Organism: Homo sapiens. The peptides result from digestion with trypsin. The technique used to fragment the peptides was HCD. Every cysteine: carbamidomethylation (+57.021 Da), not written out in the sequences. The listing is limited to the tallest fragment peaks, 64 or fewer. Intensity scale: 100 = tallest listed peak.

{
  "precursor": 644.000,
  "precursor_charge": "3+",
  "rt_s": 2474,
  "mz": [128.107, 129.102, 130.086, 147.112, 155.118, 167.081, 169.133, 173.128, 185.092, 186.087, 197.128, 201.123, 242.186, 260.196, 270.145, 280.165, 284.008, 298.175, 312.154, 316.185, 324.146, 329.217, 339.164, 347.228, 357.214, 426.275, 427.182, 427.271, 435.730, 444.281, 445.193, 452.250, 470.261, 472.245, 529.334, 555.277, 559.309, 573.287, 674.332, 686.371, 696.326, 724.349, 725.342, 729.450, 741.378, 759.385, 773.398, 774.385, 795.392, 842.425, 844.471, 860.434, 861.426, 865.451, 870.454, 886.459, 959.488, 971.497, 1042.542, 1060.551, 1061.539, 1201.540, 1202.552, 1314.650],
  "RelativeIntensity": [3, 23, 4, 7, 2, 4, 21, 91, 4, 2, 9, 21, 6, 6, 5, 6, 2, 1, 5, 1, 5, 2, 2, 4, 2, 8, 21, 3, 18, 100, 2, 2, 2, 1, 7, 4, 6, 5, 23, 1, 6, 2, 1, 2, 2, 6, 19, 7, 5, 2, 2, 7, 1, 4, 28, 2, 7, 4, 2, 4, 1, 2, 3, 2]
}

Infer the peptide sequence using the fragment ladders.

The 3+ precursor at m/z 644.000 corresponds to a neutral mass of 1928.978 Da.

Take water plus a proton (19.018) as the start and read the y series from the C-terminus:
y1 147.112: +128.094 = K
y2 260.196: +113.084 = L/I
y3 347.228: +87.032 = S
y4 444.281: +97.053 = P
y5 559.309: +115.028 = D
y6 674.332: +115.023 = D
y7 773.398: +99.066 = V
y8 870.454: +97.056 = P
y9 971.497: +101.043 = T
y11 1201.540: +230.043 = tentatively D + D
Spacing between the final y ion and MH+: 728.45 = a gap (residues unknown)

The b-ion series, read from the N-terminus, with a start of 1.007 (one proton):
b2 201.123: +200.116 = possibly L/I + S, or T + V (order not shown)
b? 729.450: +528.327 = a gap (residues unknown)
b? 844.471: +115.021 = D
b? 959.488: +115.017 = D
b? 1060.551: +101.063 = T

Putting the steps together: <gap 200.116><gap 528.327>DDTPVDDPSLK. This is not a full sequence. Read L as L or I.

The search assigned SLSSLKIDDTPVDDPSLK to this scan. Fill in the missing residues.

The gap of 200.116 is SL, calculated 200.116.
The gap of 528.327 is SSLKI, calculated 528.327.
Peptide mass: 1928.994 Da (calculated).

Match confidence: 0.90
Assignments: {"129.102": "y1-H2O", "130.086": "y1-NH3", "147.112": "y1", "167.081": "int. PS-H2O", "169.133": "int. PV-CO", "173.128": "a2", "185.092": "int. PS", "197.128": "int. PV", "201.123": "b2", "242.186": "y2-H2O", "260.196": "y2", "270.145": "b3-H2O", "280.165": "int. TPV-H2O", "298.175": "int. TPV", "312.154": "int. PVD", "329.217": "y3-H2O", "347.228": "y3", "357.214": "int. KID", "426.275": "y4-H2O", "427.182": "int. PVDD", "435.730": "y8²⁺", "444.281": "y4", "445.193": "int. IDDT", "470.261": "b5-H2O", "559.309": "y5", "674.332": "y6", "729.450": "b7", "773.398": "y7", "844.471": "b8", "865.451": "y16²⁺", "870.454": "y8", "959.488": "b9", "971.497": "y9", "1042.542": "b10-H2O", "1060.551": "b10", "1201.540": "y11", "1314.650": "y12"}